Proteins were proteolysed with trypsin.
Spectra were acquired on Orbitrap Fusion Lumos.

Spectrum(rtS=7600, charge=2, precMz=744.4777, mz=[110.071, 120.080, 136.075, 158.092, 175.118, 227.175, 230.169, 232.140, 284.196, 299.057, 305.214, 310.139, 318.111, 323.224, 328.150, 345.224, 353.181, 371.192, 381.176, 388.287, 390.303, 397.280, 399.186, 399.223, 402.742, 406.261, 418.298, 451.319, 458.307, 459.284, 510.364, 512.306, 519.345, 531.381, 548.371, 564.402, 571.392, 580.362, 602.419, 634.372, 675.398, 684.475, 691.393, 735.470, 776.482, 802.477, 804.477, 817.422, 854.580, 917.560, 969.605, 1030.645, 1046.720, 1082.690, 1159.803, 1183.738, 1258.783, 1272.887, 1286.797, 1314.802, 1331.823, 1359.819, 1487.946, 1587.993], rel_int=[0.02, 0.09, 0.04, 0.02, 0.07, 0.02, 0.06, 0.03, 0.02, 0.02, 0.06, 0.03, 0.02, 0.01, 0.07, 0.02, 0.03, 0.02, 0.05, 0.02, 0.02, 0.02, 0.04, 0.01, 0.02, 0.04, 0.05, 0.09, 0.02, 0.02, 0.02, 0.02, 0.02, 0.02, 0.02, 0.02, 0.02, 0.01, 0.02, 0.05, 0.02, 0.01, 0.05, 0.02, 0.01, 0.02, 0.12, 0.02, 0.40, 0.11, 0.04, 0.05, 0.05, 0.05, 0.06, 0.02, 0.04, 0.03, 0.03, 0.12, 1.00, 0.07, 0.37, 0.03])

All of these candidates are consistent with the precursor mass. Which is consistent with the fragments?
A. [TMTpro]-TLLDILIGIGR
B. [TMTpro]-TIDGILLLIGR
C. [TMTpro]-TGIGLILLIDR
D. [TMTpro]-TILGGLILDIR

The answer is B, [TMTpro]-TIDGILLLIGR. b and y ions that find a matching peak: 7 for A, 16 for B, 3 for C and 5 for D.

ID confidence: 99%
Explained peaks: 175.12 is y1; 232.14 is y2; 345.22 is y3; 458.31 is y4; 571.39 is y5; 684.48 is y6; 854.58 is y8; 969.61 is y9; 1082.69 is y10; 406.26 is b1; 519.35 is b2; 634.37 is b3; 691.39 is b4; 804.48 is b5; 917.56 is b6; 1030.65 is b7; 158.09 is y1-NH3; 776.48 is a5; 735.47 is p-H2O++; 1487.95 is p; 284.20 is internal GIL; 397.28 is internal GILL; 399.22 is internal IDGI; 305.21 is tag ion